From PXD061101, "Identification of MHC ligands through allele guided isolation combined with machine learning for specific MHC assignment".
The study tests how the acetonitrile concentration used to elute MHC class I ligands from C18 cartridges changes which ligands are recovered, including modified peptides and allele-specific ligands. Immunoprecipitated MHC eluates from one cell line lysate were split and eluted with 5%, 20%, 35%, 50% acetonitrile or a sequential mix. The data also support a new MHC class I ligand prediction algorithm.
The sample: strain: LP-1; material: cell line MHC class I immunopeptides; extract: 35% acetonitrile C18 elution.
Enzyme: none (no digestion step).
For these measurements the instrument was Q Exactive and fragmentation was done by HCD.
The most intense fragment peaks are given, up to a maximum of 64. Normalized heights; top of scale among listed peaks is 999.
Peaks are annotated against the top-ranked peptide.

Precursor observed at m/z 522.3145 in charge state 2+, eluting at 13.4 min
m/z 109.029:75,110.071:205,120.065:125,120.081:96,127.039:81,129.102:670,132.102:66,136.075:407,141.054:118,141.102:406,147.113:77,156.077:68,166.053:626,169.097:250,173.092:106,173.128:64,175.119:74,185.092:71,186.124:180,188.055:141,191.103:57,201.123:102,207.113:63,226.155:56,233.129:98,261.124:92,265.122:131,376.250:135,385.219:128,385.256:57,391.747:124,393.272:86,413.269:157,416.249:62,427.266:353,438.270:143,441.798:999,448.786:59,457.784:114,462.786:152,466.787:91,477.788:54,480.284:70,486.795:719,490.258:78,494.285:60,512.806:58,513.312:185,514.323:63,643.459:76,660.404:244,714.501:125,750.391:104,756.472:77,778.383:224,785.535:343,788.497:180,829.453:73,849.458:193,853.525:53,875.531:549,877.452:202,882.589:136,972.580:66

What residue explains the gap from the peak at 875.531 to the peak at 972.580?
Gap of 97.049 observed, consistent with residue mass 97.053 for proline (P).

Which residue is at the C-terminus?
Threonine, symbol T.

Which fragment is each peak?
120.065 = y1, 141.102 = a2, 169.097 = b2, 173.092 = y2-H2O, 191.103 = y2, 427.266 = b8++, 438.270 = y8++, 462.786 = b9++, 477.788 = y9-H2O++, 486.795 = y9++, 513.312 = p-H2O++, 660.404 = y6, 788.497 = y7, 853.525 = b8, 875.531 = y8, 972.580 = y9

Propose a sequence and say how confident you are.
APSKSRLLAT
Confidence in the match: 0.99
Also possible: nothing close

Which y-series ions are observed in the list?
y1, y2, y6, y7, y8 and y9.

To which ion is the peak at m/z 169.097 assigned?
m/z 169.097 is labelled b2, which refers to the first 2 residues (AP), charge 1+.

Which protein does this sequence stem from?
Complement C4-A (C4A, P0C0L4), residues 1572 to 1581; number of other genes with the same peptide: 1.

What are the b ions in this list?
b2, b8 and b9.